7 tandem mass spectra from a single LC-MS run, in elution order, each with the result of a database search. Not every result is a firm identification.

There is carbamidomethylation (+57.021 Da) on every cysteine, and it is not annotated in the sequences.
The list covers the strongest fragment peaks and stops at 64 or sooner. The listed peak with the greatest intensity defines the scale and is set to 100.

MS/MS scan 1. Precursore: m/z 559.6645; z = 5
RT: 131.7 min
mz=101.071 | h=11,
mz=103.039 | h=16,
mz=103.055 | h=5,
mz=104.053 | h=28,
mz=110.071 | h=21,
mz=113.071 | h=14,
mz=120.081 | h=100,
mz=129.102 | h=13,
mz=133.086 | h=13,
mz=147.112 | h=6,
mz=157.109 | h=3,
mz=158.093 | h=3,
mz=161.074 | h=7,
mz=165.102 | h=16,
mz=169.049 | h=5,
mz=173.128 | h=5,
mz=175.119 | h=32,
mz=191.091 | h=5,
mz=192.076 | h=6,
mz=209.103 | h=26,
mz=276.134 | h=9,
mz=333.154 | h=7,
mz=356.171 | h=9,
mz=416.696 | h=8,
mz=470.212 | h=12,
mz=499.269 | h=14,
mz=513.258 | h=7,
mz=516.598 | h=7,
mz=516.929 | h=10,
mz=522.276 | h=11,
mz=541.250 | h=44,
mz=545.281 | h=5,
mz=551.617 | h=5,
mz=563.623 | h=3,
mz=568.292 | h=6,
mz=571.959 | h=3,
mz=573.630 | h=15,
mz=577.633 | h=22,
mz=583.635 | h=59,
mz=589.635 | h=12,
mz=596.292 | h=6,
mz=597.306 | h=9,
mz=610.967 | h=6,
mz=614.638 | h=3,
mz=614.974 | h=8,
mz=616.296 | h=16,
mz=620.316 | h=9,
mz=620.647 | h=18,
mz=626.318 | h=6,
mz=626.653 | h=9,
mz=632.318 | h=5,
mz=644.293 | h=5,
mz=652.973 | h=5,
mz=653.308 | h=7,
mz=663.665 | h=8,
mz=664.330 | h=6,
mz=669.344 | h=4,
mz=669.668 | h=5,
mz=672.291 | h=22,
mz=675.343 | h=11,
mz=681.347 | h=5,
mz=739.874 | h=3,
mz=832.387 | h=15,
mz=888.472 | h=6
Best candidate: AHFNAMFQPSS[Phospho]PTRRPGFSPTSHR picked at isotope +1, probability 0.45; AHFNAMFQPSSPTRRPGFS[Phospho]PTSHR picked at isotope +1, probability 0.30; AHFNAMFQPS[Phospho]SPTRRPGFSPTSHR picked at isotope +1, probability 0.10
The doubt is over which residue is modified.
Precursor neutral mass: 2793.286 Da (M+1 peak)
Explained peaks, assuming the first:
ion	m/z
y1 +R	175.119
y5	597.306
y13(3+)	499.269
y16(3+) +PSS[Phospho]	616.296
b2 +AH	209.103
b3 +F	356.171
b4 +N	470.212
b5 +A	541.250
b6 +M	672.291
y1-18	157.109
y1-17	158.093
y13-17(2+)	739.874
b2-18	191.091
a5	513.258
a6	644.293
int(FQ)	276.134
int(FNA)	333.154
immonium Q	101.071
immonium M	104.053
immonium H	110.071
immonium F	120.081

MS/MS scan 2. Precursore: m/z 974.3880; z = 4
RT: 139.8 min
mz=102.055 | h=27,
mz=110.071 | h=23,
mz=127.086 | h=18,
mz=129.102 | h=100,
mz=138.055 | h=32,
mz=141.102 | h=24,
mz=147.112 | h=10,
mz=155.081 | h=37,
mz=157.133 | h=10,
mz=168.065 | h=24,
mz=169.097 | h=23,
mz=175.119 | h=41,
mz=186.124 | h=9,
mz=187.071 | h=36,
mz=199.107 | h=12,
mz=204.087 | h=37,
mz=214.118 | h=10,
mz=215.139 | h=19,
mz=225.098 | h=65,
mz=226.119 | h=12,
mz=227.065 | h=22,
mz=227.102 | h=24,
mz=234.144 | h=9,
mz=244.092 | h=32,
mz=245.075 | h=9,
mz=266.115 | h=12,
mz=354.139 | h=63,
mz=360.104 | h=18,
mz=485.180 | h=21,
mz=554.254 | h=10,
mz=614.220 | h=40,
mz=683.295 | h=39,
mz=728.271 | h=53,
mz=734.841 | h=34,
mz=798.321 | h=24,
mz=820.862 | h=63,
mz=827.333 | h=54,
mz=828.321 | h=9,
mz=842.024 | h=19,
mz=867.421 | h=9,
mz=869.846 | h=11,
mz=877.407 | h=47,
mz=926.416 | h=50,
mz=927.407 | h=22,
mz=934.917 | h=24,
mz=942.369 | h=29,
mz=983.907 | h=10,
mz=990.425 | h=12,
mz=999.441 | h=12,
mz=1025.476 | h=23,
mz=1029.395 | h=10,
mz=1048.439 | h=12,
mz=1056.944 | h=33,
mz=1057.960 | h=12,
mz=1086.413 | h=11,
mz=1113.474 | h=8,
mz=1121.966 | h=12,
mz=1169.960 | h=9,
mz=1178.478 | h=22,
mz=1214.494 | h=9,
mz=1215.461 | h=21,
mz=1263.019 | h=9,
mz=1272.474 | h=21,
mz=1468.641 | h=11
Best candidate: SHEMENVDSGEGPANEDEDIGDDS[Phospho]MKVKDEYSER picked at isotope +1, probability 0.95; SHEMENVDSGEGPAN[Deamidated]EDEDIGDDS[Phospho]MKVKDEYSER, probability 0.05
Either deamidation, or the instrument picked a heavier isotope.
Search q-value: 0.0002 | Precursor neutral mass: 3893.523 Da (M+1 peak)
Explained peaks, assuming the first:
ion	m/z
y1 +R	175.119
y4 +YSE	554.254
y5 +E	683.295
y6 +D	798.321
y7 +K	926.416
y8 +V	1025.476
y14(2+)	869.846
y16(2+) +DI	983.907
y17(2+) +E	1048.439
y21(2+)	1263.019
b2 +SH	225.098
b3 +E	354.139
b4 +M	485.180
b5 +E	614.220
b6 +N	728.271
b7 +V	827.333
b8 +D	942.369
b9 +S	1029.395
b10 +G	1086.413
b11 +E	1215.461
b12 +G	1272.474
y12-98(2+)	734.841
y14-98(2+)	820.862
y15-98(2+)	877.407
y16-98(2+)	934.917
y17-98(2+)	999.441
y18-98(2+)	1056.944
y20-98(2+)	1178.478
int(GP-28)	127.086
int(PA-28)	141.102
int(GP)	155.081
int(PA)	169.097
int(NV-28)	186.124
int(GE)	187.071
int(NV)	214.118
int(GPA)	226.119
int(ED-18)	227.065
int(EN)	244.092
int(ED)	245.075
int(DED)	360.104
immonium E	102.055
immonium H	110.071

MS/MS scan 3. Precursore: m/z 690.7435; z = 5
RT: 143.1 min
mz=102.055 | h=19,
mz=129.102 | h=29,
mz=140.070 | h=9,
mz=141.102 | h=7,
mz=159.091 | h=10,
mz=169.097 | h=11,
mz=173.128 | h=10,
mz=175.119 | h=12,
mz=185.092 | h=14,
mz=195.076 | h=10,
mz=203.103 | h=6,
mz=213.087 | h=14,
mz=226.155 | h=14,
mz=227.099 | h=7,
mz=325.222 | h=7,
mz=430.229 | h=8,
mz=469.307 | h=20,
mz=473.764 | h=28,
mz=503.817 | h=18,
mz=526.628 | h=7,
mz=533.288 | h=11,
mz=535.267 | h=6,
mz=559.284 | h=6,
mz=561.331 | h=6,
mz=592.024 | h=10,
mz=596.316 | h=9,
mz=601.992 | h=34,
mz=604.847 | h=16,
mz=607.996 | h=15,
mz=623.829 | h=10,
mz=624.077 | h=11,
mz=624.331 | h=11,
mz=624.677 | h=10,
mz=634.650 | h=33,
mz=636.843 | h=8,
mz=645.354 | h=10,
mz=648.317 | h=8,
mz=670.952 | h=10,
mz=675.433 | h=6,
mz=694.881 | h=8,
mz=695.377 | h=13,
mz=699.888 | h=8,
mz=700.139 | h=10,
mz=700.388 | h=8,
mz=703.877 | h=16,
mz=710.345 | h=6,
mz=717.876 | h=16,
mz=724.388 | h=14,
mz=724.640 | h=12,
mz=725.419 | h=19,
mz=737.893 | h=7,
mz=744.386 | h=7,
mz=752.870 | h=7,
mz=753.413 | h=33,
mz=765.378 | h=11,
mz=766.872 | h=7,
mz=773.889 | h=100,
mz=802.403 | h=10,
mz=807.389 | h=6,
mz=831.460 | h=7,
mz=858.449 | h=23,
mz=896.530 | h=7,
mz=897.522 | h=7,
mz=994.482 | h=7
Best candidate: SRSPITTNHRPSPDPEQ[Deamidated]RPLRS[Phospho]PLDNMIR picked at isotope +1, probability 0.45; SRSPITTNHRPSPDPEQRPLRS[Phospho]PLDNMIR picked at isotope +2, probability 0.30
Either deamidation, or the instrument picked a heavier isotope.
Precursor neutral mass: 3448.681 Da (M+1 peak)
Explained peaks, assuming the first:
ion	m/z
y1 +R	175.119
y4 +NMI	533.288
y5 +D	648.317
y7 +PL	858.449
b11(2+)	624.331
b14(2+) +SPD	773.889
b17(3+) +PEQ[Deamidated]	634.650
y12-98(2+)	725.419
b14-17(2+)	765.378
precursor-98(5+)	670.952
int(ITTN)	430.229
immonium E	102.055

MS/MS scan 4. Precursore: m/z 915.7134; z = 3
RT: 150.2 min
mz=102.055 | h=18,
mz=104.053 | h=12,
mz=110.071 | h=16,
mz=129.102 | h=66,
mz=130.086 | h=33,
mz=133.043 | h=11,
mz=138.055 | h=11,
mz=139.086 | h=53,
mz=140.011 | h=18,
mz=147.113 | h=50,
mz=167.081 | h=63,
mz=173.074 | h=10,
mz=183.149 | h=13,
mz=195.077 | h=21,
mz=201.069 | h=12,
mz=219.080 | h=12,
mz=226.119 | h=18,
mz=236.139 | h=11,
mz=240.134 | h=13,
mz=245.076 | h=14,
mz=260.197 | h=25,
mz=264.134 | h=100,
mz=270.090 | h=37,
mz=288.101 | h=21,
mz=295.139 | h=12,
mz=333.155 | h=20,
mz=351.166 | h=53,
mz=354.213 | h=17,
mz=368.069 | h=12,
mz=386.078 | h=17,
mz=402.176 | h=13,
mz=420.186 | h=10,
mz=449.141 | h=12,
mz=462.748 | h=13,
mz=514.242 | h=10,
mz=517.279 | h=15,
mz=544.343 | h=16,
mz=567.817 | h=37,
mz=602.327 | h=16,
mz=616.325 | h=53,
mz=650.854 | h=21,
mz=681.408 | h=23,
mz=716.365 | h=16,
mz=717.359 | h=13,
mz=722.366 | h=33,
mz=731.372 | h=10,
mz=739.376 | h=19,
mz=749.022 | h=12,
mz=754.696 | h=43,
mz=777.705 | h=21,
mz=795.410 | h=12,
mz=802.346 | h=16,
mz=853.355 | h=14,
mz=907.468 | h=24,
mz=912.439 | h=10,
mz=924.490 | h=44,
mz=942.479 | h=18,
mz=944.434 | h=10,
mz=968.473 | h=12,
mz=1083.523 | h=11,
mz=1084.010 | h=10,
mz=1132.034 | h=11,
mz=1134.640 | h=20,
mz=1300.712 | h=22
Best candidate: MSS[Phospho]PPSS[Phospho]PQKCPS[Phospho]PINEHNGLIK, probability 0.65; MSS[Phospho]PPS[Phospho]SPQKCPS[Phospho]PINEHNGLIK, probability 0.20
The doubt is over which residue is modified.
Precursor neutral mass: 2744.118 Da
Explained peaks, assuming the first:
ion	m/z
y1 +K	147.113
y2 +I	260.197
y5 +NGL	544.343
y6 +H	681.408
y8 +NE	924.490
y8(2+)	462.748
y10(2+) +PI	567.817
b2 +MS	219.080
b3 +S[Phospho]	386.078
y1-18	129.102
y1-17	130.086
y8-17	907.468
y11-98(2+)	602.327
y12-98	1300.712
y12-98(2+)	650.854
b2-18	201.069
b3-98	288.101
b3-18	368.069
int(PQK)	354.213
int(SS[Phospho]PP)	449.141
int(PQKC)	514.242
immonium E	102.055
immonium M	104.053
immonium H	110.071
immonium C(cam)	133.043

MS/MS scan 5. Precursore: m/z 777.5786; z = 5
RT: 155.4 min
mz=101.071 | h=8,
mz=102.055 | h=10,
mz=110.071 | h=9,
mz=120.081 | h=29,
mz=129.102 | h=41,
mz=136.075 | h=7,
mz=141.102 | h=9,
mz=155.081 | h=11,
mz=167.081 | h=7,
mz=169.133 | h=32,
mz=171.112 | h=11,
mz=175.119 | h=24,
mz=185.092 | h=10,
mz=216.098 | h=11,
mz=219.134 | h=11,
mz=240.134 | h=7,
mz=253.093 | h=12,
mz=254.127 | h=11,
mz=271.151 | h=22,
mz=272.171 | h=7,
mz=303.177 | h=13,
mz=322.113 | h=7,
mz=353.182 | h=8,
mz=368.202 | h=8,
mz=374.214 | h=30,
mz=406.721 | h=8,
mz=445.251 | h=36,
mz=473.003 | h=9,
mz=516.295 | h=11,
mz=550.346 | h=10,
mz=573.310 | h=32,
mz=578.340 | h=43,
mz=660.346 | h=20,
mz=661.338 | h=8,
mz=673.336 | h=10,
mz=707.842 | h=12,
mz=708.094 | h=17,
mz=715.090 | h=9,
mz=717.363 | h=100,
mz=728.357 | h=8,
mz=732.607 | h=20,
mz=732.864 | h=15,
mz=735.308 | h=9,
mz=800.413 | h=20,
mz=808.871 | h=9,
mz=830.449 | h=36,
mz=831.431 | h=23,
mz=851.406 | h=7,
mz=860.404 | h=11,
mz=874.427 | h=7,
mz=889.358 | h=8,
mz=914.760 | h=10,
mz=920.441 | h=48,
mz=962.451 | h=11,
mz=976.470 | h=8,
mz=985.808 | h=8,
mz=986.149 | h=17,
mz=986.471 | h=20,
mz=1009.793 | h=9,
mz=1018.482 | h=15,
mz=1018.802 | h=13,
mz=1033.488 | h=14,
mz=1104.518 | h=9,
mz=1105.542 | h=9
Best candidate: NRPPLPAGTNSKGPPDFSSDEEREPT[Phospho]PVLGSGAAAAGR picked at isotope +1, probability 0.75; NRPPLPAGTNSKGPPDFSS[Phospho]DEEREPTPVLGSGAAAAGR picked at isotope +1, probability 0.10
The doubt is over which residue is modified.
Precursor neutral mass: 3882.857 Da (M+1 peak)
Explained peaks, assuming the first:
ion	m/z
y1 +R	175.119
y3 +AG	303.177
y4 +A	374.214
y5 +A	445.251
y7 +GA	573.310
y8 +S	660.346
y9 +G	717.363
y10 +L	830.449
b2 +NR	271.151
b3 +P	368.202
b5 +PL	578.340
b16(2+)	800.413
b24(3+)	860.404
y10-18(2+)	406.721
y17-17(2+)	851.406
y20-98(2+)	976.470
b2-17	254.127
a5	550.346
int(GP)	155.081
int(LG)	171.112
int(TN)	216.098
immonium E	102.055
immonium F	120.081

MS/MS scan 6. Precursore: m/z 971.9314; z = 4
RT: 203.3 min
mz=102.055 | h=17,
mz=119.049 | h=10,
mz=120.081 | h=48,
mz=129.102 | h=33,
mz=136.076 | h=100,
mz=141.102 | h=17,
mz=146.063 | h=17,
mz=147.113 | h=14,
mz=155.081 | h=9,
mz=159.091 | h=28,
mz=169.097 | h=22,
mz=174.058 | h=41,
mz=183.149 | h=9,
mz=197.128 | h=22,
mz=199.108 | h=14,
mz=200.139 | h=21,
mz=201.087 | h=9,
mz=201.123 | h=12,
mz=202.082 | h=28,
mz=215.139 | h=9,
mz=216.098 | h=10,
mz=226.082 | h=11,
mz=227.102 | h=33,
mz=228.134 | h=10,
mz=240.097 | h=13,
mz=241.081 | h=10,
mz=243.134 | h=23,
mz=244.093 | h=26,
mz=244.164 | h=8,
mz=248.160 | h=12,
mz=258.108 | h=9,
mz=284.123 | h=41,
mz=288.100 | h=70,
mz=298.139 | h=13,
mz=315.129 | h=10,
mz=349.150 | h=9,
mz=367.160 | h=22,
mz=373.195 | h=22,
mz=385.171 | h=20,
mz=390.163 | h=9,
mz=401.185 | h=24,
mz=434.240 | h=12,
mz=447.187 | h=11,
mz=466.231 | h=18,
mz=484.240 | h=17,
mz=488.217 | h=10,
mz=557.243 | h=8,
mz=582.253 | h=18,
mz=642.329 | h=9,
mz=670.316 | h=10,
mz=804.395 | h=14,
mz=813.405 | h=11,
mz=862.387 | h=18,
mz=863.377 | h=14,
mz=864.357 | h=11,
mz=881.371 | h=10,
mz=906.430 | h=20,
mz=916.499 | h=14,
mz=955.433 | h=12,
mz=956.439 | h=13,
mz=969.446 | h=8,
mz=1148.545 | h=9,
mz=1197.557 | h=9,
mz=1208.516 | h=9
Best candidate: SNFSSGPGFPEYGYPADTVWPAMEQVSSRPTS[Phospho]PEK picked at isotope +2, probability 0.40; SNFSSGPGFPEYGYPADTVWPAMEQVS[Phospho]SRPTSPEK picked at isotope +2, probability 0.05; SNFSSGPGFPEYGYPADTVWPAMEQVSSRPT[Phospho]SPEK picked at isotope +2, probability 0.05; SNFSSGPGFPEYGYPADTVWPAMEQVSS[Phospho]RPTSPEK picked at isotope +2, probability 0.05
The doubt is over which residue is modified.
Precursor neutral mass: 3883.696 Da (M+2 peak)
Explained peaks, assuming the first:
ion	m/z
y1 +K	147.113
y15(2+)	862.387
y16(2+) +W	955.433
y17(3+) +V	670.316
b2 +SN	202.082
b3 +F	349.150
b9	881.371
y1-18	129.102
y15-98(2+)	813.405
y16-98(2+)	906.430
b9-18	863.377
b9-17	864.357
int(PAD)	284.123
int(PADT)	385.171
int(PEY)	390.163
int(PEYG)	447.187
int(PADTV)	484.240
int(MEQV)	488.217
immonium E	102.055
immonium F	120.081
immonium Y	136.076
immonium W	159.091

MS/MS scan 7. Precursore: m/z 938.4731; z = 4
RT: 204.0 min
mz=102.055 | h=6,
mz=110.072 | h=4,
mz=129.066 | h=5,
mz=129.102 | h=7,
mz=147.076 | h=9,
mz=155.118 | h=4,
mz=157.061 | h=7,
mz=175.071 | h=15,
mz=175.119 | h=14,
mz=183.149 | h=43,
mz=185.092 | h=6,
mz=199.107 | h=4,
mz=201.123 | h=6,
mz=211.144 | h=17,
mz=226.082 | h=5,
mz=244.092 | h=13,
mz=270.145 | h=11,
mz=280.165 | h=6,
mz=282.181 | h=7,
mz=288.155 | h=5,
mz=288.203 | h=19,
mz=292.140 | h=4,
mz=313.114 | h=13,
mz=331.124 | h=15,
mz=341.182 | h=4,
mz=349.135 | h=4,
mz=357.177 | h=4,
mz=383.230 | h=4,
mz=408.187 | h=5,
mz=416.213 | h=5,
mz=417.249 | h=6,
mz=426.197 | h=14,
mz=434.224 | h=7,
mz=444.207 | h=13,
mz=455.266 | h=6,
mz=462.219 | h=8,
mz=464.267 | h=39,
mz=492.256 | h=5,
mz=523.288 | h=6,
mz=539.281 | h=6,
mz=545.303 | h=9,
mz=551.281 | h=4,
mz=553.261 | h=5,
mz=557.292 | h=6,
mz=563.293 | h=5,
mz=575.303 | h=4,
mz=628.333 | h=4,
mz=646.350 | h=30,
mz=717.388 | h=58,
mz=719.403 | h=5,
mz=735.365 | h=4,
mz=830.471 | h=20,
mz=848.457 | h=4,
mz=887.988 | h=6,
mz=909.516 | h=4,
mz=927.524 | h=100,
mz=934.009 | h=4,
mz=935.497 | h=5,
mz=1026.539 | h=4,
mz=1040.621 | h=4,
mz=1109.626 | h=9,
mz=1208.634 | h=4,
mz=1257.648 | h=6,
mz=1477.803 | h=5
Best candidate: SSSSLLAS[Phospho]PGHISVKEPTPSIASDIS[Phospho]LPIATQELR picked at isotope +2, probability 0.20; SSSSLLASPGHISVKEPT[Phospho]PSIASDIS[Phospho]LPIATQELR picked at isotope +2, probability 0.15; SSSSLLASPGHIS[Phospho]VKEPTPSIASDIS[Phospho]LPIATQELR picked at isotope +2, probability 0.10; SSSSLLAS[Phospho]PGHISVKEPT[Phospho]PSIASDISLPIATQELR picked at isotope +2, probability 0.05
The doubt is over which residue is modified.
Precursor neutral mass: 3749.863 Da (M+2 peak)
Explained peaks, assuming the first:
ion	m/z
y1 +R	175.119
y2 +L	288.203
y3 +E	417.249
y4 +Q	545.303
y6 +AT	717.388
y7 +I	830.471
y8 +P	927.524
y8(2+)	464.267
b2 +SS	175.071
b4 +SS	349.135
b5 +L	462.219
b6 +L	575.303
y8-18	909.516
y10-98	1109.626
y23-18(2+)	1257.648
b2-18	157.061
b3-18	244.092
b4-18	331.124
b5-18	444.207
b6-18	557.292
b7-18	628.333
a2	147.076
a5	434.224
int(LP-28)	183.149
int(PS)	185.092
int(PT)	199.107
int(SL)	201.123
int(LP)	211.144
int(SSL-18)	270.145
int(PIA)	282.181
int(SSL)	288.155
int(PGH)	292.140
int(PIAT)	383.230
int(PGHIS)	492.256
immonium E	102.055
immonium H	110.072

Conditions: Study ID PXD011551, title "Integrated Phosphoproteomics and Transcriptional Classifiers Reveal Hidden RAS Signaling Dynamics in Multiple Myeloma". Material from Homo sapiens was analysed. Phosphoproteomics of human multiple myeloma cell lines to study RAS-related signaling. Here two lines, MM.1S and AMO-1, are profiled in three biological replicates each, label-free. Conditions of this sample: health: multiple myeloma; strain: AMO-1; extract: phosphopeptide enrichment (Fe3+-IMAC). The protein sample was treated with trypsin for digestion. Fragmentation was carried out by HCD, with Q Exactive Plus as the instrument.